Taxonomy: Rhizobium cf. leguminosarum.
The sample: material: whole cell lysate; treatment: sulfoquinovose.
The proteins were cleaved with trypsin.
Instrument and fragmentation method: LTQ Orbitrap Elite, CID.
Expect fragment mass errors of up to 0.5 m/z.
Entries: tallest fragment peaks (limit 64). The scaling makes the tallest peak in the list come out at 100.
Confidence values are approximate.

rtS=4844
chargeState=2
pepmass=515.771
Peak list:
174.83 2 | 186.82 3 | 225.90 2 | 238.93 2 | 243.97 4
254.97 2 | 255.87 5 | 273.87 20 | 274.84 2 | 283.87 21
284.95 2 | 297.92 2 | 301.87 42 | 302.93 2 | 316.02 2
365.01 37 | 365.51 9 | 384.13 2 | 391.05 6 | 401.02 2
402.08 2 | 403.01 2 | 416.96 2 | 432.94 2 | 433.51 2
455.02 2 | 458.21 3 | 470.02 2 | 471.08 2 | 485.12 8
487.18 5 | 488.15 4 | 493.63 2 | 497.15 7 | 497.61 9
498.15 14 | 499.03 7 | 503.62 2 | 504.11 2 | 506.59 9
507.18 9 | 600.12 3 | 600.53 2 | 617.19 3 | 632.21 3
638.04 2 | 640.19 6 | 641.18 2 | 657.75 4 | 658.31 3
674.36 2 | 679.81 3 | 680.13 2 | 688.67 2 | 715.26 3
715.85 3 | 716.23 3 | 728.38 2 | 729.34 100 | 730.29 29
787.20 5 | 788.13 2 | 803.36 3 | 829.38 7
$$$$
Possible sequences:
* DWPQIFPK - 0.99
Chemical formula: C51H71N11O12
Calculated mass: 1029.5284 Da
Share of listed intensity explained: 64%
Cleavages seen: 5 of 7
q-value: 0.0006
Observed mass: 1029.527 Da
Fragment matches: {"y2": 243.97, "a2": 273.87, "b2-18": 283.87, "b2": 301.87, "y6(2+)": 365.01, "y3": 391.05, "y4-17": 487.18, "y4": 504.11, "precursor-18(2+)": 506.59, "y5": 632.21, "b5": 640.19, "b5 M+1": 641.18, "y6": 729.34, "y6 M+1": 730.29, "b6": 787.20, "b6 M+1": 788.13}